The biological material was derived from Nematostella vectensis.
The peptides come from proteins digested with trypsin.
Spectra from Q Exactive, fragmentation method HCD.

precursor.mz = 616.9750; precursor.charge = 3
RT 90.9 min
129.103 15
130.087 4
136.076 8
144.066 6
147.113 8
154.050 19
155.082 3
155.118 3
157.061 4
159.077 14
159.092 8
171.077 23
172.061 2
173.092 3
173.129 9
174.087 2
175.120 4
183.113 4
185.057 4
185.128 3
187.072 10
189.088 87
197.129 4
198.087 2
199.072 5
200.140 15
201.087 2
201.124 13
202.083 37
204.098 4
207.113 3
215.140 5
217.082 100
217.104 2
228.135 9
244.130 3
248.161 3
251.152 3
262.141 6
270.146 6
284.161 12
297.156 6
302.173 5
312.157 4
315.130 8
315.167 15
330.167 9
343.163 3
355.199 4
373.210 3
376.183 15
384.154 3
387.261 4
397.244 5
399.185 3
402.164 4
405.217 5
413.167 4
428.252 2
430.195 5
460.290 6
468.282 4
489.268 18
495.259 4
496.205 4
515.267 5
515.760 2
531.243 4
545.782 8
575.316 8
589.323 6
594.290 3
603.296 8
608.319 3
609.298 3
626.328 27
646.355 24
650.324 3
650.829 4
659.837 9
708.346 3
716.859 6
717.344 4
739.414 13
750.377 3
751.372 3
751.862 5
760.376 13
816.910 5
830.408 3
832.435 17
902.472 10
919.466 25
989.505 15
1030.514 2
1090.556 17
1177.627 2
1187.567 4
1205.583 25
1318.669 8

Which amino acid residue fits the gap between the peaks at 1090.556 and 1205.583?
The interval measures 115.027 and matches aspartate (D), residue mass 115.027.

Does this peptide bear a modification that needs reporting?
No, nothing to report.

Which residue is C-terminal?
Lysine, symbol K.

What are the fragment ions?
{"y1+ +K": 147.113, "y2+ +D": 262.141, "y3+ +N": 376.183, "y4+ +L": 489.268, "y5+ +H": 626.328, "y6+ +L": 739.414, "y7+ +Y": 902.472, "y8+ +S": 989.505, "y8++": 495.259, "y9+ +T": 1090.556, "y9++": 545.782, "y10+ +D": 1205.583, "y10++": 603.296, "y11+ +L": 1318.669, "y11++": 659.837, "y12++ +N": 716.859, "y13++ +S": 760.376, "y14++ +I": 816.910, "b2+ +SE": 217.082, "b3+ +I": 330.167, "b5+ +SN": 531.243, "y1-H2O+": 129.103, "y1-NH3+": 130.087, "y2-H2O+": 244.130, "y5-H2O+": 608.319, "y5-NH3+": 609.298, "y10-H2O+": 1187.567, "y10-H2O++": 594.290, "y11-H2O++": 650.829, "y12-NH3++": 708.346, "y13-H2O++": 751.372, "y13-NH3++": 751.862, "b2-H2O+": 199.072, "b3-H2O+": 312.157, "b4-H2O+": 399.185, "a2+": 189.088, "a3+": 302.173, "internal-IS-CO": 173.129, "internal-SN-CO": 174.087, "internal-IS-H2O": 183.113, "internal-NL-CO": 200.140, "internal-IS": 201.124, "internal-SN": 202.083, "internal-NL": 228.135, "internal-LH": 251.152, "internal-ISN-H2O": 297.156, "internal-ISN": 315.167, "internal-NLD": 343.163, "internal-ISNL": 428.252, "internal-SNLD": 430.195, "imm(Y)": 136.076}

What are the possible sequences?
SEISNLDTSYLHLNDK
Est. probability: 0.99

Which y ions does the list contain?
y1, y2, y3, y4, y5, y6, y7, y8, y9, y10, y11, y12, y13 and y14.